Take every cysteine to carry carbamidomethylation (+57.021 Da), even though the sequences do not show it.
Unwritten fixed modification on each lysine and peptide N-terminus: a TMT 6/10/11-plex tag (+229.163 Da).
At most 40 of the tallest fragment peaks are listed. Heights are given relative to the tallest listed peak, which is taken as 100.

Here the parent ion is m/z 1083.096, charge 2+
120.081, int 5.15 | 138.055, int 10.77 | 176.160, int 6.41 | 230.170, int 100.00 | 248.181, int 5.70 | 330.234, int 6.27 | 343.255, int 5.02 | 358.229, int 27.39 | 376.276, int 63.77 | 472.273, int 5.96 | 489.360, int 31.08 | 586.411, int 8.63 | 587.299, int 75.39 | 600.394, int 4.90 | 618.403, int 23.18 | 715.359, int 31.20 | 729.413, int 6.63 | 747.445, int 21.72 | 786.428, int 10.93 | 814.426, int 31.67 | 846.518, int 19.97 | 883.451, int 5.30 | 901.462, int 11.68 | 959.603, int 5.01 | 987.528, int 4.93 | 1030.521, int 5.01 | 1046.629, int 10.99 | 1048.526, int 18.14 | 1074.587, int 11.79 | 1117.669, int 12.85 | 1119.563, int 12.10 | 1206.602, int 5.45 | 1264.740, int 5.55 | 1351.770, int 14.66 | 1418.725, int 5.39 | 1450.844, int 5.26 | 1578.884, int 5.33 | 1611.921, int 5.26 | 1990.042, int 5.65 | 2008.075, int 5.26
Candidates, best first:
1. QNDQVSFASLVEELK [99%]
Mods: only the fixed ones; Elemental formula: C90[13C]8H159N21[15N]2O31; Theoretical neutral mass: 2164.1781 Da; Bond coverage: 14 of 14; Protein match: Kinectin (KTN1, Q86UP2); Protein positions: 786-800; Species: Homo sapiens; Measured neutral mass: 2164.177 Da
Fragment ions: 376.276 y1, 489.360 y2, 618.403 y3, 747.445 y4, 846.518 y5, 959.603 y6, 1046.629 y7, 1117.669 y8, 1264.740 y9, 1351.770 y10, 1450.844 y11, 1578.884 y12, 358.229 b1, 472.273 b2, 587.299 b3, 715.359 b4, 814.426 b5, 901.462 b6, 1048.526 b7, 1119.563 b8, 1206.602 b9, 600.394 y3-H2O, 883.451 b6-H2O, 1030.521 b7-H2O, 330.234 a1, 786.428 a5, 1074.587 precursor-NH3^2+, 120.081 imm(F), 230.170 intact tag

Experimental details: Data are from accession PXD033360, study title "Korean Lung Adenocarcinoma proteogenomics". Origin (species): Homo sapiens. The enzyme used for digestion was trypsin. Acquisition: HCD on Q Exactive.